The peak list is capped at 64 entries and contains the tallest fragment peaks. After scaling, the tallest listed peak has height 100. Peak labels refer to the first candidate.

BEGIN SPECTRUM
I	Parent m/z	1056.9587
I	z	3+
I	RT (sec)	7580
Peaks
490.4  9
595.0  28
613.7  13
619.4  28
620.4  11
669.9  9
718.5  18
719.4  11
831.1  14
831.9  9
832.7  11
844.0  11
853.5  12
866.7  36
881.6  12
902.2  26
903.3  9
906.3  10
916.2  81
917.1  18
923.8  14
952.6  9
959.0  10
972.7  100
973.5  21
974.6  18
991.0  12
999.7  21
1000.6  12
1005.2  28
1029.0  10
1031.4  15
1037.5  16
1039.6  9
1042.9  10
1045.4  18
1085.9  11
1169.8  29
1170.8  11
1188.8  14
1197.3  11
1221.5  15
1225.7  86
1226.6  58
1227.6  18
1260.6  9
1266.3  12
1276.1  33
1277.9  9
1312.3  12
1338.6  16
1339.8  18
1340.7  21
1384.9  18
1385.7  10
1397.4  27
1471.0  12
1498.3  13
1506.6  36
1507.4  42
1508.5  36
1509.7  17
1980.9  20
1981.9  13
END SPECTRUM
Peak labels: 999.7 is y6, 1225.7 is y8, 1338.6 is y9, 669.9 is y9++, 1980.9 is y14, 991.0 is y14++, 1169.8 is y15++, 1276.1 is y17++, 1340.7 is y18++, 490.4 is b2, 619.4 is b3, 718.5 is b4, 1188.8 is b6, 595.0 is b6++, 831.1 is b9++, 866.7 is b10++, 916.2 is b11++, 972.7 is b12++, 1085.9 is b14++, 1384.9 is b17++, 923.8 is b17+++, 1498.3 is b19++, 1197.3 is b16-H2O++, 620.4 is b3 M+1, 1000.6 is y6 M+1, 1226.6 is y8 M+1, 1981.9 is y14 M+1
Ranked matches:
  [TMT6plex]-FLEVIK[TMT6plex]PFC[Nethylmaleimide]AVLPEIQK[TMT6plex]PER - very strong
Modifications: a TMT 6/10/11-plex tag on the N-terminus, a TMT 6/10/11-plex tag on K6, N-ethylmaleimide on C9 and a TMT 6/10/11-plex tag on K17
Calculated monoisotopic mass: 3167.8389 Da
Precursor mass error: +4.8 ppm
Share of listed intensity explained: 55%
Protein match: Protein transport protein Sec61 subunit alpha isoform 2 (Sec61a2, Q9JLR1)
Measured neutral mass: 3167.854 Da

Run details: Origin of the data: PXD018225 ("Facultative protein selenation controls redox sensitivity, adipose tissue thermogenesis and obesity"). The sample derives from Mus musculus. The study developed a mass spectrometric method to detect selenium incorporated into proteins in place of sulfur, focusing on thermogenic adipose tissue in mice. It examined facultative selenocysteine incorporation at cysteine sites such as UCP1 C253 and the effect of dietary selenium supplementation. Proteolytic enzyme: trypsin. Fragment spectra were generated by CID and measured on LTQ Orbitrap Velos. Fragment tolerance: 0.5 m/z.